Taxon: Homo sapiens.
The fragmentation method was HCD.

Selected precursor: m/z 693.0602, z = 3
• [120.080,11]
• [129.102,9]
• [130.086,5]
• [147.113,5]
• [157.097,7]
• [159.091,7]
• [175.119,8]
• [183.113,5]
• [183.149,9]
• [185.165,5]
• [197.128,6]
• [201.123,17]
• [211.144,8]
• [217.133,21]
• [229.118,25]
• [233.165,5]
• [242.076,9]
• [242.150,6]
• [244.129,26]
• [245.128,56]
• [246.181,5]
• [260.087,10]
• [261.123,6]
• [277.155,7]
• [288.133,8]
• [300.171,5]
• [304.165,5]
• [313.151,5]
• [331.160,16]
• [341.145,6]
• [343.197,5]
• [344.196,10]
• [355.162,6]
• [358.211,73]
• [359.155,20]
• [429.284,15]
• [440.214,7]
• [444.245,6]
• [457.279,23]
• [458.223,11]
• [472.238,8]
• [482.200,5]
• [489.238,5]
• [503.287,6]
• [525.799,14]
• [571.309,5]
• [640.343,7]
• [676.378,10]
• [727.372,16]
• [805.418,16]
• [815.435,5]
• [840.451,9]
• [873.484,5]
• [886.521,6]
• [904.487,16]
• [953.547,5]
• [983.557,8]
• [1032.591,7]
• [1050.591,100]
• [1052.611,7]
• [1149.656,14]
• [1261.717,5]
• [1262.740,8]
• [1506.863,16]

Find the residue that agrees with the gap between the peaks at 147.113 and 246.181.
Measured gap 99.068 versus residue mass 99.068: a match to valine (V).

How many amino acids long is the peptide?
The peptide has 19 residues.

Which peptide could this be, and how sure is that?
IDSGVVPFLVPLLSHQEVK, 99%

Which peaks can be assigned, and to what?
y1 = 147.113; y2 = 246.181; y4 = 503.287; y5 = 640.343; y6 = 727.372; y7 = 840.451; y8 = 953.547; y9 = 1050.591; y9++ = 525.799; y10 = 1149.656; y11 = 1262.740; y13 = 1506.863; b2 = 229.118; b5 = 472.238; b6 = 571.309; b8 = 815.435; y1-H2O = 129.102; y1-NH3 = 130.086; y9-H2O = 1032.591; b4-H2O = 355.162; a2 = 201.123; a5 = 444.245; DSG-H2O internal = 242.076; SGV internal = 244.129; DSG internal = 260.087; SGVV internal = 343.197; VPF internal = 344.196; PFL internal = 358.211; DSGV internal = 359.155; VPFL internal = 457.279; SHQE internal = 482.200; PLLSHQ internal = 676.378; immonium F = 120.080

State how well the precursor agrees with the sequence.
theoretical_mz=693.0613; error=-1.5 ppm.